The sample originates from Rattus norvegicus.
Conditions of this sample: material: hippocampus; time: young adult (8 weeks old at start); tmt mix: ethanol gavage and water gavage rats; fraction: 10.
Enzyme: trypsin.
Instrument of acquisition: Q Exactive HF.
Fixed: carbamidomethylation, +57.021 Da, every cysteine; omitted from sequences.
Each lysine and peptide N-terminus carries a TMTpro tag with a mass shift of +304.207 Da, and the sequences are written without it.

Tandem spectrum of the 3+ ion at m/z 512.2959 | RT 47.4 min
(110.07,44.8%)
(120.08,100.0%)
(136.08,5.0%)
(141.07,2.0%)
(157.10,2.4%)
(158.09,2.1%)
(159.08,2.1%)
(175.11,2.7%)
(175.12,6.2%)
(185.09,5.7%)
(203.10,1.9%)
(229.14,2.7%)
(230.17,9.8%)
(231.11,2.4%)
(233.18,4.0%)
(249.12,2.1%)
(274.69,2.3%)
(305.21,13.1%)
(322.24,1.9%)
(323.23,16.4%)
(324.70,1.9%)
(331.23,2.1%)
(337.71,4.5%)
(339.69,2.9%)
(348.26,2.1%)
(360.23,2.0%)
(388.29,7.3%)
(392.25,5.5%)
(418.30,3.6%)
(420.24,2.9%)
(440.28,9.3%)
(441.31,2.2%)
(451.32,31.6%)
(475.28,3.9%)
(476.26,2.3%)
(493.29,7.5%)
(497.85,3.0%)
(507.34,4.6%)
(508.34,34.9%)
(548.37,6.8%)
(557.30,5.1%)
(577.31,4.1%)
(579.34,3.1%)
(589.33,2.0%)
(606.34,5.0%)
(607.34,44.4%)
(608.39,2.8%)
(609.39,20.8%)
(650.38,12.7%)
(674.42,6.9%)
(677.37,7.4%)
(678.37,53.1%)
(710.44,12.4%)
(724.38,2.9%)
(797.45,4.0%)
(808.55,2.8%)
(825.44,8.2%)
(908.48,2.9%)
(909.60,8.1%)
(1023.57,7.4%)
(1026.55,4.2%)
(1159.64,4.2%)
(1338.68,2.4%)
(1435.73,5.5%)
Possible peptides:
#1 STNAFTTGK	0.99
Modifications: only the fixed ones | Molecular formula: C55[13C]14H113N13[15N]4O21 | Calculated mass: 1533.8648 Da | Explained intensity: 63% | Protein match: Gamma-aminobutyric acid receptor subunit alpha-5 (Gabra5, P19969) | Organism: Rattus norvegicus | Measured neutral mass: 1533.866 Da
Peak annotations:
(110.07,44.8%) = ?
(120.08,100.0%) = imm F
(136.08,5.0%) = ?
(141.07,2.0%) = internal TG-H2O
(157.10,2.4%) = ?
(158.09,2.1%) = ?
(159.08,2.1%) = internal TG
(175.11,2.7%) = internal TT-CO
(175.12,6.2%) = ?
(185.09,5.7%) = internal TT-H2O
(203.10,1.9%) = internal TT
(229.14,2.7%) = ?
(230.17,9.8%) = ?
(231.11,2.4%) = internal FT-H2O
(233.18,4.0%) = ?
(249.12,2.1%) = internal FT
(274.69,2.3%) = ?
(305.21,13.1%) = whole tag
(322.24,1.9%) = ?
(323.23,16.4%) = ?
(324.70,1.9%) = ?
(331.23,2.1%) = ?
(337.71,4.5%) = ?
(339.69,2.9%) = ?
(348.26,2.1%) = ?
(360.23,2.0%) = ?
(388.29,7.3%) = ?
(392.25,5.5%) = b1+
(418.30,3.6%) = ?
(420.24,2.9%) = ?
(440.28,9.3%) = ?
(441.31,2.2%) = ?
(451.32,31.6%) = y1+
(475.28,3.9%) = b2-H2O+
(476.26,2.3%) = ?
(493.29,7.5%) = b2+
(497.85,3.0%) = ?
(507.34,4.6%) = ?
(508.34,34.9%) = y2+
(548.37,6.8%) = ?
(557.30,5.1%) = ?
(577.31,4.1%) = ?
(579.34,3.1%) = a3+
(589.33,2.0%) = b3-H2O+
(606.34,5.0%) = ?
(607.34,44.4%) = b3+
(608.39,2.8%) = ?
(609.39,20.8%) = y3+
(650.38,12.7%) = a4+
(674.42,6.9%) = ?
(677.37,7.4%) = ?
(678.37,53.1%) = b4+
(710.44,12.4%) = y4+
(724.38,2.9%) = ?
(797.45,4.0%) = a5+
(808.55,2.8%) = ?
(825.44,8.2%) = b5+
(908.48,2.9%) = b6-H2O+
(909.60,8.1%) = ?
(1023.57,7.4%) = ?
(1026.55,4.2%) = ?
(1159.64,4.2%) = ?
(1338.68,2.4%) = ?
(1435.73,5.5%) = ?